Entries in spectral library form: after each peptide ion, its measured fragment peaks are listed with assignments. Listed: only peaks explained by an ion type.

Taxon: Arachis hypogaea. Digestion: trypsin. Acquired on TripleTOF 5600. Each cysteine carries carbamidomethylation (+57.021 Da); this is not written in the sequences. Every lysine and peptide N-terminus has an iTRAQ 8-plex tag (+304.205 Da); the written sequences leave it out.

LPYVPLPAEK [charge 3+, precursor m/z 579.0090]
136.077 24 immonium Y
418.291 100 b1
451.318 45 y1
650.418 12 a3
651.391 14 y3
748.456 24 y4
777.477 30 b4
958.587 12 y6
Probability: 0.98

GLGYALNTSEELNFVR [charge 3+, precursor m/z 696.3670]
136.077 84 immonium Y
175.122 55 y1
217.083 23 int SE
257.161 21 y2-17
274.190 16 y2
305.214 22 cleaved tag
362.228 70 b1
421.255 19 y3
447.320 19 a2
475.317 53 b2
504.344 12 a3
518.270 17 y4-17
532.349 100 b3
535.308 23 y4
648.377 62 y5
738.445 22 a5
766.436 78 b5
777.417 49 y6
879.516 24 b6
906.473 34 y7
993.495 14 y8
1094.541 19 y9
1190.577 18 y10-18
Probability: 0.99